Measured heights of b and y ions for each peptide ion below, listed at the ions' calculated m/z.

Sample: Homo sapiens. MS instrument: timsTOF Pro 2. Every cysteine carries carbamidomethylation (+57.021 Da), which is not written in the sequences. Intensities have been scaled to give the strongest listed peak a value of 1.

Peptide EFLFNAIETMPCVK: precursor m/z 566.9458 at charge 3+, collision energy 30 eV
277.118:0.43 = b2
390.202:0.42 = b3
432.701:0.38 = y7++
503.265:0.75 = y4
537.271:0.38 = b4
634.305:0.43 = y5
651.314:1.00 = b5
722.351:0.33 = b6
735.353:0.29 = y6
864.395:0.60 = y7
977.479:0.20 = y8
1048.517:0.16 = y9

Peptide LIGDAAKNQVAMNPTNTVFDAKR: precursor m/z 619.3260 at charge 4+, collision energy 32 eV
303.214:0.43 = y2
374.251:1.00 = y3
456.251:0.84 = b9++
470.261:0.68 = b5
489.278:0.71 = y4
526.280:0.93 = y9++
541.298:0.32 = b6
541.304:0.60 = b11++
574.807:0.46 = y10++
606.824:0.35 = b12++
631.828:0.45 = y11++
636.346:0.56 = y5
735.415:0.61 = y6
782.401:0.59 = y14++
836.462:0.85 = y7
911.495:0.38 = b9
950.505:0.22 = y8
1010.563:0.33 = b10
1038.536:0.21 = y19++
1051.553:0.55 = y9
1148.606:0.60 = y10
1150.589:0.51 = b22++
1212.641:0.17 = b12
1262.649:0.20 = y11
1326.683:0.21 = b13
1393.689:0.26 = y12

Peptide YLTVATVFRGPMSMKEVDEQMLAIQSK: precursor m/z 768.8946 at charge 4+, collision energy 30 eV
277.155:0.59 = b2
362.203:0.69 = y3
378.202:0.35 = b3
475.287:0.20 = y4
477.271:0.46 = b4
546.325:0.40 = y5
659.409:0.49 = y6
695.848:0.33 = y12++
790.449:1.00 = y7
918.508:0.24 = y8
934.452:0.17 = y16++
1047.550:0.07 = y9
1051.594:0.56 = b9
1142.061:0.50 = b20++
1162.577:0.25 = y10
1163.074:0.32 = y20++
1299.642:0.44 = b23++

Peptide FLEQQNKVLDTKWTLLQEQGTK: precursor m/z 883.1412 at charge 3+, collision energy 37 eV
248.160:0.31 = y2
305.182:0.41 = y3
444.732:1.00 = b7++
518.261:0.30 = b4
562.283:0.45 = y5
602.322:0.27 = y10++
608.322:0.42 = b10++
646.320:0.07 = b5
690.342:0.56 = y6
716.893:0.42 = y12++
722.893:0.39 = b12++
760.362:0.46 = b6
803.426:0.21 = y7
916.510:0.21 = y8
922.999:0.38 = b15++
944.531:0.31 = y16++
979.541:0.36 = b16++
987.526:0.25 = b8
1017.557:0.10 = y9
1194.132:0.49 = y20++
1203.637:0.31 = y10
1215.637:0.31 = b10

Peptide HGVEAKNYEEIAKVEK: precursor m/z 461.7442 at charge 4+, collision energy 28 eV
276.155:0.91 = y2
375.224:1.00 = y3
423.199:0.47 = b4
494.236:0.57 = b5
503.319:0.77 = y4
574.356:0.88 = y5
622.331:0.68 = b6
736.374:0.79 = b7
816.483:0.60 = y7
825.441:0.73 = y14++
849.428:0.41 = b15++
945.525:0.68 = y8

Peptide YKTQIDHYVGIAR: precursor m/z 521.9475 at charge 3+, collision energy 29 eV
292.166:0.07 = b2
408.230:0.35 = y7++
416.262:0.58 = y4
443.725:0.45 = b7++
465.743:0.41 = y8++
515.330:1.00 = y5
522.285:0.29 = y9++
586.315:0.19 = y10++
636.838:0.37 = y11++
678.393:0.54 = y6
700.886:0.36 = y12++
749.383:0.37 = b6
815.452:0.49 = y7
886.442:0.21 = b7
930.479:0.23 = y8
1043.563:0.23 = y9

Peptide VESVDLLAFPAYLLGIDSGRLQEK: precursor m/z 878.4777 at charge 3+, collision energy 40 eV
316.150:0.65 = b3
415.219:0.55 = b4
517.298:0.37 = y4
530.246:0.46 = b5
608.338:0.74 = y11++
643.330:0.30 = b6
664.880:0.85 = y12++
746.412:0.58 = y13++
756.414:0.39 = b7
781.930:0.56 = y14++
817.453:0.72 = y7
827.451:0.15 = b8
830.457:0.69 = y15++
903.991:0.74 = y16++
932.480:0.50 = y8
939.510:0.79 = y17++
974.519:0.27 = b9
996.052:0.27 = y18++
1052.594:0.44 = y19++
1102.585:0.27 = y10
1110.107:1.00 = y20++
1142.609:0.28 = b11
1159.641:0.86 = y21++
1203.157:0.29 = y22++
1215.669:0.36 = y11
1328.753:0.15 = y12
1562.854:0.32 = y14

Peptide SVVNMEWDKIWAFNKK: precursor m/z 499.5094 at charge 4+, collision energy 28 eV
389.251:0.46 = y3
531.260:0.37 = b5
536.319:0.52 = y4
607.356:0.60 = y5
732.885:1.00 = y11++
793.436:0.08 = y6
803.890:0.74 = b13++
855.427:0.55 = y13++
906.520:0.15 = y7
1149.641:0.50 = y9

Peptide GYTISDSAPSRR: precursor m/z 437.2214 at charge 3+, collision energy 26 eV
337.191:0.05 = y6++
418.252:0.36 = y3
438.220:1.00 = y8++
494.762:0.79 = y9++
515.305:0.28 = y4
545.286:0.85 = y10++
586.342:0.31 = y5
673.374:0.34 = y6
788.401:0.54 = y7
875.433:0.11 = y8
988.517:0.17 = y9

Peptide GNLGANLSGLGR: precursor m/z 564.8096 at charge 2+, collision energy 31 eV
402.246:0.30 = y4
489.278:1.00 = y5
602.362:0.47 = y6
716.405:0.81 = y7
787.442:0.36 = y8
844.464:0.47 = y9
954.500:0.08 = b11
957.548:0.21 = y10

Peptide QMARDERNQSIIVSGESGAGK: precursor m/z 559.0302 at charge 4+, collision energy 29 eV
204.134:0.30 = y2
332.193:0.29 = y4
346.664:0.70 = y8++
419.225:0.46 = y5
452.740:0.33 = y10++
501.233:0.41 = b8++
548.267:0.34 = y6
565.262:0.45 = b9++
602.271:0.31 = b5
605.289:0.76 = y7
608.778:0.36 = b10++
665.320:1.00 = b11++
692.321:0.84 = y8
721.862:0.44 = b12++
771.396:0.38 = b13++
791.389:0.22 = y9
843.423:0.32 = b15++
873.935:0.27 = y17++
904.473:0.12 = y10
951.985:0.08 = y18++

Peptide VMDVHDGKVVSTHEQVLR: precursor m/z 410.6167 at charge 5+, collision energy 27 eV
288.203:0.32 = y2
387.271:0.19 = y3
391.219:0.58 = y6++
441.743:0.30 = y7++
485.259:0.43 = y8++
515.330:0.58 = y4
534.793:0.22 = y9++
582.270:0.03 = b5
584.328:0.25 = y10++
644.373:1.00 = y5
676.886:0.34 = y12++
734.399:0.23 = y13++
781.432:0.80 = y6
882.414:0.12 = b8
882.479:0.49 = y7
969.511:0.45 = y8
1068.580:0.36 = y9
1167.648:0.20 = y10